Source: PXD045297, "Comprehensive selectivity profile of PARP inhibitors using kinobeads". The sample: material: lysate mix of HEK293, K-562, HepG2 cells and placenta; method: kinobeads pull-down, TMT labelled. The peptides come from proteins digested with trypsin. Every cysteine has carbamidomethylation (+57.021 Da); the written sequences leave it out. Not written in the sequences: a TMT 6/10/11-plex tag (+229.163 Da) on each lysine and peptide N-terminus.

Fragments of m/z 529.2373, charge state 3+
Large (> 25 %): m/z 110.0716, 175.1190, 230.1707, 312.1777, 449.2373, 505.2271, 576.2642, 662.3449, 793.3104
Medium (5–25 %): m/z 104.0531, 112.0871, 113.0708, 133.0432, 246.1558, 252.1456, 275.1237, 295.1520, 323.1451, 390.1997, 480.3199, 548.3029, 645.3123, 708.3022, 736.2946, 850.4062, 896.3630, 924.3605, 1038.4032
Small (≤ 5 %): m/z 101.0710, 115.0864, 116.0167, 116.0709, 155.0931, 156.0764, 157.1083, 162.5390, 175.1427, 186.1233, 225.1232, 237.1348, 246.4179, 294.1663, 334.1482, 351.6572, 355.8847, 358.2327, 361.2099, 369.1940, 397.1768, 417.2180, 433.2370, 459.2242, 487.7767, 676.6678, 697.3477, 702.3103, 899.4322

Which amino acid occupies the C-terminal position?
Arginine, written R.

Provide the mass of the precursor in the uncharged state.
Neutral mass: 1584.690 Da; formula: (m/z − 1.00728) × 3.

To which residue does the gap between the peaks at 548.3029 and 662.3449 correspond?
The gap is 114.0420, which matches asparagine (N), residue mass 114.0429.

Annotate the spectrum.
- b2, 505.2271
- imm. H, 110.0716
- y1, 175.1190
- b5, 793.3104
- cleaved tag, 230.1707
- y3, 449.2373
- b3, 576.2642
- y2, 312.1777
- y5, 662.3449
- b4, 736.2946
- imm. M, 104.0531
- imm. C(cam), 133.0432
- b7, 1038.4032
- y7, 850.4062
- y2-17, 295.1520
- b1, 390.1997
- a4, 708.3022
- int. HH, 275.1237
- b6, 924.3605
- y5-17, 645.3123
- a6, 896.3630
- y4, 548.3029
- imm. R-17, 112.0871
- y2-18, 294.1663
- y1-18, 157.1083
- y3(2+), 225.1232
- int. VH, 237.1348

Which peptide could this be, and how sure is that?
CDACGMNVHHR (99%)

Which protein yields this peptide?
Protein kinase C theta type (PRKCQ, Q04759), residues 262 to 272.

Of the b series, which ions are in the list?
b1, b2, b3, b4, b5, b6 and b7.

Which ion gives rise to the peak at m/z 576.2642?
mz=576.2642; ion=b3; description=the first 3 residues (CDA), charge 1+

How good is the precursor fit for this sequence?
Theoretical m/z = 529.2376, thus error = -0.6 ppm.